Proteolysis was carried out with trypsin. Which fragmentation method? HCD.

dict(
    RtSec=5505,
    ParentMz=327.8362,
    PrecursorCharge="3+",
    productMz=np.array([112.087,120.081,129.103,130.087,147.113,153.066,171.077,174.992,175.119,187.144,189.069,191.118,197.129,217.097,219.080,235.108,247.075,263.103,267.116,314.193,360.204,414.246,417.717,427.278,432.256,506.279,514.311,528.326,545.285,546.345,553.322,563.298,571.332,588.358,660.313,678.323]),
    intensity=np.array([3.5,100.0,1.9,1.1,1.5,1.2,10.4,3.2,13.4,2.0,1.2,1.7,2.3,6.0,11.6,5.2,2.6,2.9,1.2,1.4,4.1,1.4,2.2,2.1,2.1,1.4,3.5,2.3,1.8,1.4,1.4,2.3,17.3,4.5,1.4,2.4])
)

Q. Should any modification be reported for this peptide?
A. No, none to report.

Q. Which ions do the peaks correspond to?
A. 175.119 is y1 +R; 588.358 is y5; 360.204 is y6²⁺ +M; 417.717 is y7²⁺ +D; 263.103 is b2 +FD; 314.193 is y2-NH3; 427.278 is y3-NH3; 514.311 is y4-NH3; 571.332 is y5-NH3; 235.108 is a2; 189.069 is MG internal; 219.080 is DM-CO internal; 247.075 is DM internal; 414.246 is GSLR internal; 112.087 is Imm-R-NH3; 120.081 is Imm-F

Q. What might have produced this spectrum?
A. FDMGSLRR (high)

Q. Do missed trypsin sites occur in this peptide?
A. 1 in total, after R7.

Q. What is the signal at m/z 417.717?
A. Peak m/z 417.717 -> y7²⁺: the last 7 residues (DMGSLRR), charge 2+.

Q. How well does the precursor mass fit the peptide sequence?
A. With a calculated m/z of 327.8360, the error comes to +0.6 ppm.

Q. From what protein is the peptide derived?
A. TNF receptor-associated factor 6 (TRAF6, Q9Y4K3), residues 503 to 510.